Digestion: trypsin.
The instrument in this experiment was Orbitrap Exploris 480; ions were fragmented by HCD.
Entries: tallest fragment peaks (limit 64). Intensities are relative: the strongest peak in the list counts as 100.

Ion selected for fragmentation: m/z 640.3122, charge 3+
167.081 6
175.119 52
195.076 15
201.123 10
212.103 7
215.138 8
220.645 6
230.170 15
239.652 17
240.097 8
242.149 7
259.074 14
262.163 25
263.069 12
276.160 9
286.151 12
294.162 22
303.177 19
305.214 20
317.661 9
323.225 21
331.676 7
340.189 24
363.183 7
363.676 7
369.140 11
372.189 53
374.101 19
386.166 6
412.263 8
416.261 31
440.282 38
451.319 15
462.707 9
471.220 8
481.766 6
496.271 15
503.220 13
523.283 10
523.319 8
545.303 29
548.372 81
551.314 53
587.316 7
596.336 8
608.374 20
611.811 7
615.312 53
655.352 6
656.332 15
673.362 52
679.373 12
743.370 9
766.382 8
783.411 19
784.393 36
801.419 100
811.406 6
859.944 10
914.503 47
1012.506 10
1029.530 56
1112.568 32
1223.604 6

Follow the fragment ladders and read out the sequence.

Taking the precursor at m/z 640.3122 with its charge of 3+, we get a neutral mass of 1917.915 Da.

In the y series, reading runs from the C-terminus and begins at water plus a proton (19.018):
y1 175.119: +156.101 = R
y2 303.177: +128.058 = Q
y3 416.261: +113.084 = L/I
y4 545.303: +129.042 = E
y5 673.362: +128.059 = Q
y6 801.419: +128.057 = Q
y7 914.503: +113.084 = L/I
y8 1029.530: +115.027 = D
Intact peptide (MH+) less the final y ion: 889.39 = a gap that this step does not resolve

b series from the N-terminal end, starting value H+ (1.007):
b2 615.312: +614.305 = a gap consistent with M(+15.99) + Y, after taking off the terminal +304.21
b3 743.370: +128.058 = Q

Joining the ladders at b 743.370 and y 1029.530: 147.03 = M(+15.99)

That gives <gap 614.305>QM[Oxidation]DLQQELQR; these steps do not settle the rest. L is written for L/I.

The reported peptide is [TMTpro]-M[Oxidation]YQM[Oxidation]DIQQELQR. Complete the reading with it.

614.305: [TMTpro]-M[Oxidation]Y, 614.306 by calculation
Total: 1917.925 Da calculated, 1917.915 Da from the precursor.

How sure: firm, 99%
Ions assigned: 175.12 y1, 303.18 y2, 416.26 y3, 545.30 y4, 673.36 y5, 801.42 y6, 914.50 y7, 1029.53 y8, 615.31 b2, 743.37 b3, 286.15 y2-NH3, 655.35 y5-H2O, 656.33 y5-NH3, 783.41 y6-H2O, 784.39 y6-NH3, 1012.51 y8-NH3, 1112.57 y9-CH4SO, 551.31 b2-CH4SO, 679.37 b3-CH4SO, 587.32 a2, 242.15 int IQ, 263.07 int M[Oxidation]D, 386.17 int QQE, 305.21 intact tag